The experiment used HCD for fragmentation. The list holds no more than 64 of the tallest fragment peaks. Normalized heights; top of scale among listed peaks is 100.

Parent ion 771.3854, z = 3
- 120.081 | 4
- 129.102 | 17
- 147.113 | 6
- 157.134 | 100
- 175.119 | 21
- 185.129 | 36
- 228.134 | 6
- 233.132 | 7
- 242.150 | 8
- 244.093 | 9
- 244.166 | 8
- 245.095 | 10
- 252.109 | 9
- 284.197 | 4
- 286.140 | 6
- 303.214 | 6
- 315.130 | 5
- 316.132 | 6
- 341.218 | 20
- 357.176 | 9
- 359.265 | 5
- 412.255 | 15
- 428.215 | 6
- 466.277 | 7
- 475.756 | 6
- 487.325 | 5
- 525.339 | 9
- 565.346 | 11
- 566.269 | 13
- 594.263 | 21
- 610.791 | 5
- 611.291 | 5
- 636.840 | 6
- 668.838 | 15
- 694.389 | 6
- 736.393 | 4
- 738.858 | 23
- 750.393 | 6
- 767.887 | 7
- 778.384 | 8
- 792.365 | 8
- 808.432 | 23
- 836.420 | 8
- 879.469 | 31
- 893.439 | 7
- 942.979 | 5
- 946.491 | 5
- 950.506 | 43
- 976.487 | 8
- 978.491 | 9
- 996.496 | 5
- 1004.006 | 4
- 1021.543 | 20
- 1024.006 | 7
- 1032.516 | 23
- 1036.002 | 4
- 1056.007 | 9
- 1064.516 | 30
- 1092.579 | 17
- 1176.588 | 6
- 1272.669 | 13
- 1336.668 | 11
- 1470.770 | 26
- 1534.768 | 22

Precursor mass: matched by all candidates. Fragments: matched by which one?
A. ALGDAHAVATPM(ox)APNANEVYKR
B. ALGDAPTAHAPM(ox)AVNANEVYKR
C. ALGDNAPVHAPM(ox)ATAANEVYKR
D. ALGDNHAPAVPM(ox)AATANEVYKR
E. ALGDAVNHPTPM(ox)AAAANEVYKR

Answer: E
Count of matched b and y ions: 15 for A, 17 for B, 16 for C, 14 for D and 28 for E.

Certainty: almost certain, 99%
Fragment ions: a2 = 157.134; y1 = 175.119; b2 = 185.129; b3 = 242.150; int. NE = 244.093; int. PM(ox) = 245.095; int. NH = 252.109; int. LGD = 286.140; y2 = 303.214; int. ANE = 315.130; int. PM(ox)A = 316.132; b4 = 357.176; b5 = 428.215; y3 = 466.277; y8(2+) = 475.756; y4 = 565.346; b12(2+) = 610.791; b12(2+) isotope = 611.291; y12-CH4SO(2+) = 636.840; y12(2+) = 668.838; y5 = 694.389; a8 = 750.393; y14(2+) = 767.887; b8 = 778.384; y6 = 808.432; y15(2+) = 836.420; y7 = 879.469; y16(2+) = 893.439; y17(2+) = 942.979; y18-CH4SO(2+) = 946.491; y8 = 950.506; b10 = 976.487; y18(2+) = 978.491; y19-CH4SO(2+) = 1004.006; y9 = 1021.543; y20-CH4SO(2+) = 1032.516; y19(2+) = 1036.002; y20-NH3(2+) = 1056.007; y20(2+) = 1064.516; y10 = 1092.579; y12-CH4SO = 1272.669; y12 = 1336.668; y14-CH4SO = 1470.770; y14 = 1534.768